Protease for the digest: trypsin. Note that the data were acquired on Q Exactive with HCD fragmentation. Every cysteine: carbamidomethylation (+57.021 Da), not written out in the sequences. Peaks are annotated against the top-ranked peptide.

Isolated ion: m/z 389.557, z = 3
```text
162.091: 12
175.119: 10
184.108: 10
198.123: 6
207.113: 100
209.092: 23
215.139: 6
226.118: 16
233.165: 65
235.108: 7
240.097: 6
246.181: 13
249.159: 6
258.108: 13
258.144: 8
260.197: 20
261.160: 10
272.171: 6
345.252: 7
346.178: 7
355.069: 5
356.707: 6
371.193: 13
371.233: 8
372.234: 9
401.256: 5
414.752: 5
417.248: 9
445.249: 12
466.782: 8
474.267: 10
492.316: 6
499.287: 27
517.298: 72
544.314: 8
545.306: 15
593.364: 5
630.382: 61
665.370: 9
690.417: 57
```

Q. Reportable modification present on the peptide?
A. Modifications to report: none.

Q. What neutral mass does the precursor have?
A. First m/z − 1.00728, then × 3: 1165.649 Da.

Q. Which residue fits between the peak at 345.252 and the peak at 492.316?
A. The gap is 147.064, which matches phenylalanine (F), residue mass 147.068.

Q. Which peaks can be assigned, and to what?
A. 246.18 is y2 | 345.25 is y3 | 492.32 is y4 | 593.36 is y5 | 690.42 is y6 | 466.78 is y8++ | 235.11 is b2 | 207.11 is a2 | 346.18 is internal PTF | 474.27 is internal KPTF | 544.31 is internal PTFVV

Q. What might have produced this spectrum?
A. SFNKPTFVVK (firm, 99%)